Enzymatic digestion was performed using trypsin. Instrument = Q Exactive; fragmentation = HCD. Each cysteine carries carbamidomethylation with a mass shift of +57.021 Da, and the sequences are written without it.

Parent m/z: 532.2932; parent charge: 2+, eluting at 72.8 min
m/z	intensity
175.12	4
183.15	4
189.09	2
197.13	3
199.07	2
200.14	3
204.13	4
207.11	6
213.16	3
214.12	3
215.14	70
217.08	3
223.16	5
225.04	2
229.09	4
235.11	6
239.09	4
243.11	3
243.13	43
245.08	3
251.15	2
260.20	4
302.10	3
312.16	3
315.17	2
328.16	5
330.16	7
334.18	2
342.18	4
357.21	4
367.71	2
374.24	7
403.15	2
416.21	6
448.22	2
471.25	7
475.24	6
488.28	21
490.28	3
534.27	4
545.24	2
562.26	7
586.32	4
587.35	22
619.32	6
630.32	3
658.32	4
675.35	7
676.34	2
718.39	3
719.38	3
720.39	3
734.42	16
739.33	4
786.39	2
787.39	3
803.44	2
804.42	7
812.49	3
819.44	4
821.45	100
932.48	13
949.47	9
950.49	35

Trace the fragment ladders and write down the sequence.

Precursor at m/z 532.2932 and 2+, hence neutral mass 1062.572 Da.

y series, C-terminal end first, starting from the mass of water plus a proton (19.018):
y2 260.20: +241.18 = a gap (could be K + L/I, in either order)
y3 374.24: +114.04 = N
y4 488.28: +114.04 = N
y5 587.35: +99.07 = V
y6 734.42: +147.07 = F
y7 821.45: +87.03 = S
y8 950.49: +129.04 = E
Step from the final y ion to the whole peptide (MH+): 113.09 = L/I

b fragments, read from the N-terminus, starting with one proton (1.007):
b2 243.13: +242.12 = a gap (could be E + L/I, or K + N, in either order)
b3 330.16: +87.03 = S

Together the steps give LESFVNN[241.18], with each open stretch written as its mass. L is written for L/I.

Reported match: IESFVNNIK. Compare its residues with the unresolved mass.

241.18 Da is IK, whose residues add up to 241.179.
Peptide mass: 1062.571 Da (calculated).

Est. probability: 99%
Peaks accounted for:
189.09	int(ES-CO)
199.07	int(ES-H2O)
207.11	int(SF-CO)
214.12	int(VN)
215.14	a2
217.08	int(ES)
229.09	int(NN)
235.11	int(SF)
243.13	b2
260.20	y2
312.16	b3-H2O
328.16	int(VNN)
330.16	b3
334.18	int(SFV)
342.18	int(NNI)
357.21	y3-NH3
367.71	y6++
374.24	y3
448.22	int(SFVN)
471.25	y4-NH3
488.28	y4
587.35	y5
734.42	y6
803.44	y7-H2O
804.42	y7-NH3
821.45	y7
932.48	y8-H2O
950.49	y8